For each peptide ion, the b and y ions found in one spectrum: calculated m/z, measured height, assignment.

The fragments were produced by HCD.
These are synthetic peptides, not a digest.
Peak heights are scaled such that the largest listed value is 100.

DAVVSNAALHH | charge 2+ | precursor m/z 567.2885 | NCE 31
156.077	8	y1
187.071	55	b2
286.140	93	b3
293.136	16	y2
375.188	7	y7^2+
385.208	16	b4
406.220	6	y3
424.722	21	y8^2+
472.240	3	b5
474.257	18	y9^2+
477.257	14	y4
548.294	11	y5
657.320	6	b7
662.337	19	y6
749.369	100	y7
848.437	75	y8
947.506	9	y9

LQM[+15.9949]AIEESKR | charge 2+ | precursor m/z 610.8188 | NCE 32
175.119	20	y1
242.150	87	b2
303.214	4	y2
381.211	2	y6^2+
389.185	19	b3
390.246	18	y3
416.730	3	y7^2+
460.222	16	b4
490.247	33	y8^2+
519.289	25	y4
554.277	20	y9^2+
573.307	3	b5
648.331	73	y5
702.349	1	b6
761.415	51	y6
832.452	84	y7
979.488	100	y8
1107.546	3	y9

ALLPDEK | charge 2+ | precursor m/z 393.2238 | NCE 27
147.113	3	y1
185.128	58	b2
244.621	3	y4^2+
276.155	30	y2
298.213	5	b3
301.163	8	y5^2+
391.182	11	y3
488.235	100	y4
601.319	70	y5
714.403	4	y6